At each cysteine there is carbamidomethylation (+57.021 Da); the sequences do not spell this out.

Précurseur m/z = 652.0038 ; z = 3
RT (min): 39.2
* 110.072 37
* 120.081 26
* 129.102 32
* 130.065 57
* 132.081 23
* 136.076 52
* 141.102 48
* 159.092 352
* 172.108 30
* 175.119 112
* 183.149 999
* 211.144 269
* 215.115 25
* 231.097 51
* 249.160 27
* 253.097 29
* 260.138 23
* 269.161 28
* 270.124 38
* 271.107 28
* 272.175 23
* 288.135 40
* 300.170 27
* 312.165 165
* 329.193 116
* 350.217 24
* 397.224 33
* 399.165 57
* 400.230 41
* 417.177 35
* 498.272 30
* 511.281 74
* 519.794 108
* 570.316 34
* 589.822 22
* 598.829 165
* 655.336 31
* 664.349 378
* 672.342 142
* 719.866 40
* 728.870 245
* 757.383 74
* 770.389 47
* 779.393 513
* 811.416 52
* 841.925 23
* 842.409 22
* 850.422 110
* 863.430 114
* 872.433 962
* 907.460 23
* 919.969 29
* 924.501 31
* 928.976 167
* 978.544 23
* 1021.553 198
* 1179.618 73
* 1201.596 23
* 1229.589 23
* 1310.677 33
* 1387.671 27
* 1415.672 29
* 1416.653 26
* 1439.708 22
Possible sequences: {"PIWTEMGTPLRGSQAPGR": "99%"}
Modified residues: none
Theoretical neutral mass: 1952.9891 Da
Precursor error: +0.3 ppm
Share of listed intensity explained: 87%
Cleavages seen: 12 of 17
Measured neutral mass: 1952.990 Da
Annotated peaks:
- 175.119: y1+
- 329.193: y3+
- 400.230: y4+
- 672.342: y7+
- 519.794: y10++
- 570.316: y11++
- 598.829: y12++
- 664.349: y13++
- 728.870: y14++
- 779.393: y15++
- 872.433: y16++
- 928.976: y17++
- 211.144: b2+
- 397.224: b3+
- 498.272: b4+
- 215.115: y2-NH3+
- 312.165: y3-NH3+
- 811.416: y8-NH3+
- 924.501: y9-NH3+
- 1021.553: y10-NH3+
- 511.281: y10-NH3++
- 1179.618: y12-NH3+
- 589.822: y12-H2O++
- 1439.708: y14-NH3+
- 719.866: y14-H2O++
- 770.389: y15-H2O++
- 863.430: y16-H2O++
- 919.969: y17-H2O++
- 183.149: a2+
- 231.097: internal TE
- 260.138: internal WT-CO
- 270.124: internal WT-H2O
- 272.175: internal IW-CO
- 288.135: internal WT
- 300.170: internal IW
- 399.165: internal WTE-H2O
- 417.177: internal WTE
- 159.092: imm W

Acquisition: Conditions of this sample: run type: standard. Fragmentation = HCD. The sample consists of synthetic peptides.